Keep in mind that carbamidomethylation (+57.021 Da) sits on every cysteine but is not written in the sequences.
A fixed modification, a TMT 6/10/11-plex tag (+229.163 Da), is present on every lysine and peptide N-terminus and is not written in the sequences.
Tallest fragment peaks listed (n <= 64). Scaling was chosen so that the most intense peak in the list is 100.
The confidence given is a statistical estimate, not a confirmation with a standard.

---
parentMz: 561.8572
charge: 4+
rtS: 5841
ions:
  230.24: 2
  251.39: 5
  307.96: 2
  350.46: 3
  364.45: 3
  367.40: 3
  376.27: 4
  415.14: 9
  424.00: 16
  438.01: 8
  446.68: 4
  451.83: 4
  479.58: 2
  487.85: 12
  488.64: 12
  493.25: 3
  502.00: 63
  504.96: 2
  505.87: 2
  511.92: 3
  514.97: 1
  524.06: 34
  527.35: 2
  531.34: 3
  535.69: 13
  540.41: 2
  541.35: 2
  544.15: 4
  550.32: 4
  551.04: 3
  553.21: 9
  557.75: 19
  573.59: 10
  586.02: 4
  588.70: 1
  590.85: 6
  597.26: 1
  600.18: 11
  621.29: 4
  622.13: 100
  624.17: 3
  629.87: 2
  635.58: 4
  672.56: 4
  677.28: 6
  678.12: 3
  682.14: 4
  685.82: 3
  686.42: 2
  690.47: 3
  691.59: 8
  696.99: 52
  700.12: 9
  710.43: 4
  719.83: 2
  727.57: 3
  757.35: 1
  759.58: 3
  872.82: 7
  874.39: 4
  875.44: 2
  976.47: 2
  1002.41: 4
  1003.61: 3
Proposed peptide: RDLLFQPVAELKK
Reliability: 0.99
Elemental formula: C96[13C]12H181N22[15N]3O25
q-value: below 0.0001
Taxon: Mus musculus
Observed mass: 2243.400 Da
Peaks accounted for: y(1) at 376.27, y(7)^3 at 415.14, y(3)^2 at 424.00, b(5)^2 at 438.01, y(4)^2 at 488.64, b(6)^2 at 502.00, y(5)^2 at 524.06, b(7)^2 at 550.32, parent-H2O^4 at 557.75, y(6)^2 at 573.59, b(8)^2 at 600.18, y(7)^2 at 622.13, b(9)^2 at 635.58, b(10)^2 at 700.12, b(4)-NH3 at 710.43, b(4) at 727.57, y(9)^2 at 759.58, y(11)^2 at 872.82, b(5) at 874.39, b(5)+i at 875.44

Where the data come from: In terms of species, the sample is from Mus musculus. The enzyme used for digestion was trypsin. MS/MS fragmentation: CID. Expect fragment mass errors of up to 0.5 m/z.